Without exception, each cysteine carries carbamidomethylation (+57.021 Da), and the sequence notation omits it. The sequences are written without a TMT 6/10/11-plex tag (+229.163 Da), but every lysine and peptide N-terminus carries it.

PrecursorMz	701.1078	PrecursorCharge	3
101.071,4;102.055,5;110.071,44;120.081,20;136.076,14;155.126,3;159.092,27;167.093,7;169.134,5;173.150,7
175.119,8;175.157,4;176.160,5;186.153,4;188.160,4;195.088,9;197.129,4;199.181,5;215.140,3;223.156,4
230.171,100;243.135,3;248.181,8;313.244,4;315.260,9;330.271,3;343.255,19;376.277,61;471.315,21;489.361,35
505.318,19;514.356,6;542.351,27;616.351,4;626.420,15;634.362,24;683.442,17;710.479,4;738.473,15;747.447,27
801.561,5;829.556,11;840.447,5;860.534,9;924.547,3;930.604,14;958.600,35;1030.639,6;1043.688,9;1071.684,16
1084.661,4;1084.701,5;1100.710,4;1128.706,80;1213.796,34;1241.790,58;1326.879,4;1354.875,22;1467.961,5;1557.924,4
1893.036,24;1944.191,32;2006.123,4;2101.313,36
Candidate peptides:
1. LKEELGLILEEK (0.99)
Mods: only the fixed ones
Formula: C88[13C]12H172N17[15N]3O27
Calculated mass: 2100.3014 Da
Intensity explained: 59%
Backbone bonds with an ion: 10 of 11
Organism: Homo sapiens
Measured neutral mass: 2100.302 Da
Residues whose order the peaks leave open: K2-E3
Matched peaks: 102.055 imm(E) | 230.171 cleaved tag | 315.260 a1 | 343.255 b1 | 376.277 y1 | 505.318 y2 | 616.351 y3-H2O | 634.362 y3 | 747.447 y4 | 801.561 a3 | 829.556 b3 | 860.534 y5 | 930.604 a4 | 958.600 b4 | 1030.639 y7 | 1043.688 a5 | 1071.684 b5 | 1100.710 a6 | 1128.706 b6 | 1213.796 a7 | 1241.790 b7 | 1326.879 a8 | 1354.875 b8 | 1467.961 b9 | 2101.313 prec

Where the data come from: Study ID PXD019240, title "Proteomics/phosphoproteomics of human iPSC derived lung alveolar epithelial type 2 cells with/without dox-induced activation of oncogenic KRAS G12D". Species: Homo sapiens. Protein digestion was performed with trypsin. The peptides were measured on Q Exactive HF-X. These are deconvoluted peaks, so an ion of higher charge, the precursor included, can appear at its 1+ m/z.